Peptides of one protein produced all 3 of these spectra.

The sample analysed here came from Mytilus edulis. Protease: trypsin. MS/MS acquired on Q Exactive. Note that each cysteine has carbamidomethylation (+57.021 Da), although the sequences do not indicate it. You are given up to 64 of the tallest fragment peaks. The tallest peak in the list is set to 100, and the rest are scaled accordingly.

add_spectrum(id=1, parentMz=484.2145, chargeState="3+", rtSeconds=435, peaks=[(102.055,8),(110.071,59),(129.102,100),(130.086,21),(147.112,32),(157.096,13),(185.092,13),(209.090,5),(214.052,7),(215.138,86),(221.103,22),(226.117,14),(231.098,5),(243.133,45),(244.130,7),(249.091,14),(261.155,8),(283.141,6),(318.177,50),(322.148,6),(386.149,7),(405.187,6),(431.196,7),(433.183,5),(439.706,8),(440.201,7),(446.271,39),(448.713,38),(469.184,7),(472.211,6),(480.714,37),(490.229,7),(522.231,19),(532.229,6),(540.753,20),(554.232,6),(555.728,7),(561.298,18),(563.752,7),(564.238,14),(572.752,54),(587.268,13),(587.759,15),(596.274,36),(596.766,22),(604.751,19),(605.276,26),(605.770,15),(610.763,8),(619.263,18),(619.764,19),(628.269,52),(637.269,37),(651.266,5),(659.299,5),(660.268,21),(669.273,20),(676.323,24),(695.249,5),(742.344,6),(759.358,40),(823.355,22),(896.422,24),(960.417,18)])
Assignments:
- y1, 147.11
- y2, 261.16
- y3, 318.18
- y4, 446.27
- y5, 561.30
- y6, 676.32
- y7, 823.36
- y8, 960.42
- y8^2, 480.71
- y9^2, 554.23
- y10^2, 604.75
- y11^2, 669.27
- b2, 243.13
- b5, 628.27
- y1-H2O, 129.10
- y1-NH3, 130.09
- y2-NH3, 244.13
- y6-NH3, 659.30
- y7-CH4SO, 759.36
- y8-CH4SO, 896.42
- y8-CH4SO^2, 448.71
- y9-CH4SO^2, 522.23
- y10-CH4SO^2, 572.75
- y11-H2O^2, 660.27
- a2, 215.14
- internal ET, 231.10
- internal TM[+15.9949], 249.09
- internal TM[+15.9949]H, 386.15
- imm(E), 102.06
- imm(H), 110.07
Top candidate: IETM[+15.9949]HM[+15.9949]DDKGNK [secure, 99%]

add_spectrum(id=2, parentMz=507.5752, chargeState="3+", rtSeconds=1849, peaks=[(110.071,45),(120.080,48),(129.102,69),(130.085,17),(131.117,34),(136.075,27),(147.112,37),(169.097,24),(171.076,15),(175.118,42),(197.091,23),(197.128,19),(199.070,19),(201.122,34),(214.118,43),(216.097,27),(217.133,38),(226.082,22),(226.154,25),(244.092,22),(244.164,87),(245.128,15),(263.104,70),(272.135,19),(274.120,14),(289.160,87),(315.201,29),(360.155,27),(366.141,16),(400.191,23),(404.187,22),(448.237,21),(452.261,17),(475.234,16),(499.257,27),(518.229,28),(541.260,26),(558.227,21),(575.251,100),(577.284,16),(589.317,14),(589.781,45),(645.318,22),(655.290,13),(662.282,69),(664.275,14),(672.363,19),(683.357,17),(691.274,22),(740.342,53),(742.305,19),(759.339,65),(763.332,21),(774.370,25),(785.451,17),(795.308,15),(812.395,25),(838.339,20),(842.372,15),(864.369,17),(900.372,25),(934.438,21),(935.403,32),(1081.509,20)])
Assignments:
- y1, 147.11
- y2, 244.16
- y3, 315.20
- y4, 452.26
- y5, 589.32
- y8, 934.44
- y9, 1081.51
- y9^2, 541.26
- y10^2, 589.78
- b2, 214.12
- y1-H2O, 129.10
- y1-NH3, 130.09
- y2-H2O, 226.15
- y6-H2O, 672.36
- b2-NH3, 197.09
- internal PFD, 360.16
- imm(H), 110.07
- imm(F), 120.08
Top candidate: VNEPFDETHHAPK [secure, 99%]
Apparently also in the isolation window: NERPFDTSGNDNR [z=3] - y1 175.12, b2 244.09, y2 289.16, b3 400.19, y3 404.19, y4 518.23, y5 575.25, y6 662.28, b6 759.34, y7 763.33

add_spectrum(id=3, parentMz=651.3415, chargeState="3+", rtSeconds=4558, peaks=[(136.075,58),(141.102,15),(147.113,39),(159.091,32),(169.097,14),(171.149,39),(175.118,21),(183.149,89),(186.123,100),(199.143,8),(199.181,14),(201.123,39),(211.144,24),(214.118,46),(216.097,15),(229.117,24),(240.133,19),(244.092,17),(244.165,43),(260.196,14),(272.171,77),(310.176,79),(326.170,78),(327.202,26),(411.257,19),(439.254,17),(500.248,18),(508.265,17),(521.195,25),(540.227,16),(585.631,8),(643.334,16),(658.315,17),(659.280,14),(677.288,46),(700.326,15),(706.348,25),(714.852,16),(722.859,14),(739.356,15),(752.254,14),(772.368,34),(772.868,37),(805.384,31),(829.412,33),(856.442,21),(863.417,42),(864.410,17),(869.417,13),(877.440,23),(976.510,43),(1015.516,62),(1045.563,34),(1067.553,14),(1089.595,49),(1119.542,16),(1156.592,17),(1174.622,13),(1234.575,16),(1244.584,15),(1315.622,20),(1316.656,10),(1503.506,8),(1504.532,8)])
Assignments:
- y1, 147.11
- y2, 310.18
- y4, 540.23
- y5, 677.29
- y6, 805.38
- y8, 1015.52
- y8^2, 508.27
- y10, 1244.58
- y11, 1315.62
- y11^2, 658.32
- y12^2, 714.85
- y13^2, 772.37
- y15^2, 877.44
- b2, 199.14
- y5-H2O, 659.28
- y12-NH3^2, 706.35
- a2, 171.15
- internal PID, 326.17
- internal PIDI, 439.25
- imm(Y), 136.08
- y13^2 13C, 772.87
Top candidate: VVPIDIANDPIKHDDYK [secure, 99%]
Apparently also in the isolation window: NVLLNDQYVPK [z=2] - b2 214.12, y2 244.17, b3 327.20, y7 863.42, y8 976.51, y9 1089.60, b10 1156.59

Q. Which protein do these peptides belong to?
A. Phosphatidylinositol transfer protein N-terminal domain-containing protein (MEDL_17288, A0A8S3R4W8).

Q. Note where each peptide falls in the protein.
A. VNEPFDETHHAPK (48-60), IETMHMDDKGNK (130-141), VVPIDIANDPIKHDDYK (157-173).

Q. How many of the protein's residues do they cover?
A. Covered: 42 of 286 residues = 15%.